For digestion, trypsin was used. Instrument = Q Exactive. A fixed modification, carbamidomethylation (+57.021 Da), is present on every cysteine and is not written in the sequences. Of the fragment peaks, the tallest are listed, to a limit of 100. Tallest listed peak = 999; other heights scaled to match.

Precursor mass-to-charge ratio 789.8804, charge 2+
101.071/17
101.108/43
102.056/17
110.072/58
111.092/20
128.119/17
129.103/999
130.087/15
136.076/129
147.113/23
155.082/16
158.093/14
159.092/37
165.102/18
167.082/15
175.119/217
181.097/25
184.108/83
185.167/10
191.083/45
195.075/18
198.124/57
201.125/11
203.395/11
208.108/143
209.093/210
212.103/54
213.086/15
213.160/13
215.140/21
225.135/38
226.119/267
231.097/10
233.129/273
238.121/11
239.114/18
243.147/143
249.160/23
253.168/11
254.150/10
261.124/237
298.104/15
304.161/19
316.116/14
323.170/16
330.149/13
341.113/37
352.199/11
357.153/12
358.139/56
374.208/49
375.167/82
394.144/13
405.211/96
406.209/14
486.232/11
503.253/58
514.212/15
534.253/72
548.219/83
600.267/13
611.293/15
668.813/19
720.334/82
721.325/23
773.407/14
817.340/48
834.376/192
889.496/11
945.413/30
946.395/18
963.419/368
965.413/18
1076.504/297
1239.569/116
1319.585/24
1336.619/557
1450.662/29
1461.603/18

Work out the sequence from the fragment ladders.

The precursor ion (m/z 789.8804, charge 2+) has a neutral mass of 1577.746 Da.

y series, C-terminal end first, starting from the mass of water plus a proton (19.018):
y1 175.119: +156.101 = R
y2 304.161: +129.042 = E
y3 405.211: +101.050 = T
y4 534.253: +129.042 = E
y5 720.334: +186.081 = W
y6 834.376: +114.042 = N
y7 963.419: +129.043 = E
y8 1076.504: +113.085 = L/I
y9 1239.569: +163.065 = Y
y10 1336.619: +97.050 = P
y11 1450.662: +114.043 = N
Going from the last y ion to the whole peptide (MH+): 128.09 = K

Assigned peptide KNPYIENWETER, theoretical mass 1577.747 Da. These steps cannot tell L from I.

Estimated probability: 0.99
Identified fragments: {"a1": 101.108, "imm. E": 102.056, "imm. Y": 136.076, "y1-NH3": 158.093, "imm. W": 159.092, "y1": 175.119, "NP-CO internal": 184.108, "NP internal": 212.103, "ET-H2O internal": 213.086, "b2-H2O": 225.135, "b2-NH3": 226.119, "ET internal": 231.097, "PY-CO internal": 233.129, "b2": 243.147, "PY internal": 261.124, "y2": 304.161, "b3-NH3": 323.170, "PYI internal": 374.208, "NPY internal": 375.167, "y3": 405.211, "b4-NH3": 486.232, "PYIE internal": 503.253, "y4": 534.253, "y10++": 668.813, "y5": 720.334, "y6": 834.376, "y7-H2O": 945.413, "y7-NH3": 946.395, "y7": 963.419, "y8": 1076.504, "y9": 1239.569, "y10-NH3": 1319.585, "y10": 1336.619, "y11": 1450.662}